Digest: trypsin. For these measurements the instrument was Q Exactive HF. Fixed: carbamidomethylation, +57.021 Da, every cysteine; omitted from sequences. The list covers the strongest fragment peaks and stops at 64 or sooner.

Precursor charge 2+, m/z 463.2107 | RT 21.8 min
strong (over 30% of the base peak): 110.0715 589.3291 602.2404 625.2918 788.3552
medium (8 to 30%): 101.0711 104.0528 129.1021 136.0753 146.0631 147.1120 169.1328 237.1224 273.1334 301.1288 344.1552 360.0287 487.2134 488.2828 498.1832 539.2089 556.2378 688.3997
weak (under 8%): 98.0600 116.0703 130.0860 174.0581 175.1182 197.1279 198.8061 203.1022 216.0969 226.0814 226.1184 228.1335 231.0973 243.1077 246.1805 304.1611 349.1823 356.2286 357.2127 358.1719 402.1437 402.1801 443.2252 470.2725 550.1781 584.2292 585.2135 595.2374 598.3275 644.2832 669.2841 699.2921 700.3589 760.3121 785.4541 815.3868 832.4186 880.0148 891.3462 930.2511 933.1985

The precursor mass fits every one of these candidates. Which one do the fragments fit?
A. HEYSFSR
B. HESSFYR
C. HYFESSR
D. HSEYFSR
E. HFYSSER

C, sequence HYFESSR. The b and y ion matches total 2 for A, 2 for B, 5 for C, 2 for D and 3 for E.

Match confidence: 0.95
Peak identities: 110.0715 (imm. H) | 788.3552 (y6) | 625.2918 (y5) | 273.1334 (a2) | 136.0753 (imm. Y) | 301.1288 (b2) | 175.1182 (y1) | 349.1823 (y3)
Likely interfering peptide: NKDEDPVTNQVK/3 at m/z 462.90, with 147.1120 (y1) | 246.1805 (y2) | 358.1719 (b3) | 487.2134 (b4) | 488.2828 (y4) | 589.3291 (y5) | 602.2404 (b5) | 688.3997 (y6) | 699.2921 (b6) | 785.4541 (y7)